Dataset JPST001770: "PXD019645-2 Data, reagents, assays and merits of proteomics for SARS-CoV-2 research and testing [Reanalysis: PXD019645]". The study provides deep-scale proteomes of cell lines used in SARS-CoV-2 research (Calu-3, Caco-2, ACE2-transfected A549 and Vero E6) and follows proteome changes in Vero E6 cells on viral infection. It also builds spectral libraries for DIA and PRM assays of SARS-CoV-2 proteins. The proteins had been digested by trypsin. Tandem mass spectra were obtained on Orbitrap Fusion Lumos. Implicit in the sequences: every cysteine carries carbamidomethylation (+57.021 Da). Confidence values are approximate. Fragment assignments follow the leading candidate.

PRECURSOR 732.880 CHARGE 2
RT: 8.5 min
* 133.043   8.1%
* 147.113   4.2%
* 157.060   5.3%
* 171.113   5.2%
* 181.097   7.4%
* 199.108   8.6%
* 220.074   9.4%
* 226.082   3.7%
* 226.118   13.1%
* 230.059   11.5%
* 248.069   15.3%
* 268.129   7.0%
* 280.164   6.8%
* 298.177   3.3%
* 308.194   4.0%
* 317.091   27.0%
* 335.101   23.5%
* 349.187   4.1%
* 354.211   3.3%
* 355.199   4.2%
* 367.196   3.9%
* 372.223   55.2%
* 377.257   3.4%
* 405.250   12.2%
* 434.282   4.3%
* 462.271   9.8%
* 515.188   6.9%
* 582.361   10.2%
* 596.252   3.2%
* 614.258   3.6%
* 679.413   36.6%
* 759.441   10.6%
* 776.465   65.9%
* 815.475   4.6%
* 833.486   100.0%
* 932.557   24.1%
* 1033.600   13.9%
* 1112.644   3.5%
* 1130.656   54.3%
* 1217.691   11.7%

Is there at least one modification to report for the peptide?
No, none to report.

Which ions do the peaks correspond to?
y1 = 147.113, y3 = 372.223, y5 = 582.361, y6 = 679.413, y7 = 776.465, y8 = 833.486, y9 = 932.557, y10 = 1033.600, y11 = 1130.656, y12 = 1217.691, b2 = 248.069, b3 = 335.101, y3-H2O = 354.211, y3-NH3 = 355.199, y7-NH3 = 759.441, y11-H2O = 1112.644, b2-H2O = 230.059, b3-H2O = 317.091, b5-H2O = 515.188, b6-H2O = 614.258, a1 = 133.043, a2 = 220.074, internal PT-CO = 171.113, internal PT-H2O = 181.097, internal PT = 199.108, internal PQ = 226.118, internal PTV-H2O = 280.164, internal PTV = 298.177, internal PPL = 308.194, internal GPPP = 349.187, internal PPPL = 405.250

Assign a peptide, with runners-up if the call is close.
CSSPTVGPPPLPQK 0.99

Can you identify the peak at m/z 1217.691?
That's y12 at m/z 1217.691, in other words the last 12 residues (SPTVGPPPLPQK), charge 1+.